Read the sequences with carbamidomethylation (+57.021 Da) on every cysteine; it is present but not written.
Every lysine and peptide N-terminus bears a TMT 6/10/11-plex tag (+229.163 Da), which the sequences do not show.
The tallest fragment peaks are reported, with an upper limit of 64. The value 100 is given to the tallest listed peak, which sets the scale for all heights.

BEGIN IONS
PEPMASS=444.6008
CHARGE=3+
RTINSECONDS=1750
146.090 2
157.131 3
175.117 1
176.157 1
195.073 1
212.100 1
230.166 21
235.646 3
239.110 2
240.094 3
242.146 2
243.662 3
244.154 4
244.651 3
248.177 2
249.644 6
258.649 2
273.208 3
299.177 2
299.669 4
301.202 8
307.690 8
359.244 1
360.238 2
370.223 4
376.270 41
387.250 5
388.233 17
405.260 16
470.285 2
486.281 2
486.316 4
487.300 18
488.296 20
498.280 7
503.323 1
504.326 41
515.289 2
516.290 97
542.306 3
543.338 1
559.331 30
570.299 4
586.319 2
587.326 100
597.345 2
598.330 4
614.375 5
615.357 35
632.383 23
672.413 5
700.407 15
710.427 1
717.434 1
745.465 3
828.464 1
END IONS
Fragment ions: y(1) = 376.270; y(2) = 504.326; y(3) = 632.383; y(4) = 745.465; b(1) = 301.202; b(2) = 388.233; b(3) = 516.290; b(4) = 587.326; b(5) = 700.407; b(6) = 828.464; y(1)-NH3 = 359.244; y(2)-H2O = 486.316; y(2)-NH3 = 487.300; y(2)-NH3++ = 244.154; y(3)-H2O = 614.375; y(3)-NH3 = 615.357; b(2)-H2O = 370.223; b(3)-H2O = 498.280; b(4)-NH3 = 570.299; a(1) = 273.208; a(2) = 360.238; a(3) = 488.296; a(4) = 559.331; a(5) = 672.413; int(LQ) = 242.146; whole tag = 230.166
Putative peptide: ASQALQQK, confident
Mods: only the fixed ones
Formula: C52[13C]8H104N14[15N]2O17
Calculated monoisotopic mass: 1330.7974 Da
Mass error: -12.7 ppm
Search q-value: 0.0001
From protein: SEC14 domain and spectrin repeat-containing protein 1 (Sestd1, Q80UK0)
Organism: Mus musculus
Measured neutral mass: 1330.781 Da
Stretches of unproven order: none

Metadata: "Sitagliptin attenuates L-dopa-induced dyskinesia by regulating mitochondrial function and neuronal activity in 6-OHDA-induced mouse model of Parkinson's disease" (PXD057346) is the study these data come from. Taxonomy: Mus musculus. Sample conditions: run type: fraction series; material: striatum; mixed conditions: vehicle + L-dopa and sitagliptin + L-dopa; fraction: fraction 01. The peptides result from digestion with trypsin. Acquisition: HCD on Orbitrap Exploris 240.